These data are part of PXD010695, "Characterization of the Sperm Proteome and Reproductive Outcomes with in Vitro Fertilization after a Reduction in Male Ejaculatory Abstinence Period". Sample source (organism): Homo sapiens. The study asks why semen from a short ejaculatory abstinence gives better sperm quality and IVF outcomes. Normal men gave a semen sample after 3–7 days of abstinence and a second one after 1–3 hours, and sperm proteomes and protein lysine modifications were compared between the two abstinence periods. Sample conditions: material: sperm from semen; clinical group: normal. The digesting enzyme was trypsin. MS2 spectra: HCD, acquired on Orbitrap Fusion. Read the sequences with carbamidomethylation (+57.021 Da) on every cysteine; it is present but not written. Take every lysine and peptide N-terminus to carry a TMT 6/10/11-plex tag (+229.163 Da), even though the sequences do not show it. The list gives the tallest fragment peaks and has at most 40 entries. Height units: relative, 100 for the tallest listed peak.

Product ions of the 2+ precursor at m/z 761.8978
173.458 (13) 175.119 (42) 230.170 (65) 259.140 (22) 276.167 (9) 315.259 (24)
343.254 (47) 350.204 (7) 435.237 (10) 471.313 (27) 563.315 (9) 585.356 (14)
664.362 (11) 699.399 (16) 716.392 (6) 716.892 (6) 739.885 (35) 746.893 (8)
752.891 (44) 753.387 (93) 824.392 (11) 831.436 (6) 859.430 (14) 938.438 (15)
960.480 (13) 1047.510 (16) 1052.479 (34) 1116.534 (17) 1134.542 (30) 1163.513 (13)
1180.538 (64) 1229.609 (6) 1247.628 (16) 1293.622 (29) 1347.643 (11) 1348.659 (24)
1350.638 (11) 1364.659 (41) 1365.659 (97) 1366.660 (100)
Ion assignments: 175.119 (y1); 276.167 (y2); 563.315 (y5); 664.362 (y6); 824.392 (y7); 938.438 (y8); 1052.479 (y9); 1180.538 (y10); 343.254 (b1); 471.313 (b2); 585.356 (b3); 699.399 (b4); 859.430 (b5); 960.480 (b6); 1047.510 (b7); 1134.542 (b8); 1247.628 (b9); 259.140 (y2-NH3); 1163.513 (y10-NH3); 1116.534 (b8-H2O); 1229.609 (b9-H2O); 315.259 (a1); 831.436 (a5); 752.891 (prec-H2O²⁺); 753.387 (prec-NH3²⁺); 230.170 (intact tag)
Candidate: LQNNCTSSITR
Est. probability: 99%
Mods: only the fixed ones | Theoretical neutral mass: 1521.7772 Da | Precursor error: +2.5 ppm | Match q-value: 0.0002 | Species: Homo sapiens | Observed mass: 1521.781 Da | Stretches of unproven order: none